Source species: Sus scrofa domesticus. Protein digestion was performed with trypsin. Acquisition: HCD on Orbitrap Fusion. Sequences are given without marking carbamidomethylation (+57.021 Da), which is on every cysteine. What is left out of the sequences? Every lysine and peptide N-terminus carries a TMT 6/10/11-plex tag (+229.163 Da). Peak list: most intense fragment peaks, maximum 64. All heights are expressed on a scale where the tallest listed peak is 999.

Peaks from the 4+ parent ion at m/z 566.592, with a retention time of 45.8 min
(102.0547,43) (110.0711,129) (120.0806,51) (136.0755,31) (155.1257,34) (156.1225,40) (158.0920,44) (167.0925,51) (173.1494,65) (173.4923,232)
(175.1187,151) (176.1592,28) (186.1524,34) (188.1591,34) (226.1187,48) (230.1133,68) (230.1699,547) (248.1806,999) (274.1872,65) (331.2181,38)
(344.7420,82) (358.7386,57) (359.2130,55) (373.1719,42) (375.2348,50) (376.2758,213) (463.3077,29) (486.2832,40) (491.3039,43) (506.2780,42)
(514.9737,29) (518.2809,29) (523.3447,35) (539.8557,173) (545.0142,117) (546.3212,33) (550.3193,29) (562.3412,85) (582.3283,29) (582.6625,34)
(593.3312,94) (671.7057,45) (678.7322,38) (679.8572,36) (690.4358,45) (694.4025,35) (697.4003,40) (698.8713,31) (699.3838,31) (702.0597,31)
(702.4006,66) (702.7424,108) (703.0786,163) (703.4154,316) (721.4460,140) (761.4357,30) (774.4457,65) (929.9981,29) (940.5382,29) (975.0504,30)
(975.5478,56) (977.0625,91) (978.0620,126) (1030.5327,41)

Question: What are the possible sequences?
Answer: EKPQEDKPTFK (prob. 0.99)

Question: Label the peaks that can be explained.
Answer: 102.05 [imm(E)] | 120.08 [imm(F)] | 230.17 [whole tag] | 331.22 [a1] | 358.74 [b2++] | 359.21 [b1] | 376.28 [y1] | 514.97 [b7+++] | 523.34 [y2] | 539.86 [y5++] | 562.34 [parent-NH3++++] | 593.33 [b6++] | 721.45 [y4] | 774.45 [y9++]

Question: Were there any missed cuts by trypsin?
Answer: Missed sites: 0.

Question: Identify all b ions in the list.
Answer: b1, b2, b6 and b7.